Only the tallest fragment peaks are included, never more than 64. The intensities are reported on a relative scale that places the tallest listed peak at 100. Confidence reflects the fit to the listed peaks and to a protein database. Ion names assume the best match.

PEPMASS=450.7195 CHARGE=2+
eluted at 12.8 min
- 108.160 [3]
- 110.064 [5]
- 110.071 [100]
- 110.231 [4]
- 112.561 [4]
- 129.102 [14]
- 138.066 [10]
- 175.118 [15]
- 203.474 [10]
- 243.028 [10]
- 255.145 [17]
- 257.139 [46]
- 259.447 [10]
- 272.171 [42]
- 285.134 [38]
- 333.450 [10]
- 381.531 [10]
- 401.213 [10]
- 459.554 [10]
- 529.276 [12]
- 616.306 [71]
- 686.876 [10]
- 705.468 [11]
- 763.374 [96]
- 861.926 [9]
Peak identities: 110.071 [H immonium] | 763.374 [y6] | 616.306 [y5] | 257.139 [a2] | 272.171 [y2] | 285.134 [b2] | 255.145 [y2-NH3] | 175.118 [y1] | 529.276 [y4] | 401.213 [y3]
Peptide matches:
* HFSQEPR, 99%
Molecular formula: C39H57N13O12
Calculated mass: 899.4250 Da
Precursor mass error: -0.6 ppm
Explained intensity: 77%
Bonds covered: 6 of 6
Measured neutral mass: 899.424 Da
Stretches of unproven order: none

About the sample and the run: Recorded for this sample: run type: standard. MS2 fragmentation method: HCD. Origin: chemical peptide synthesis.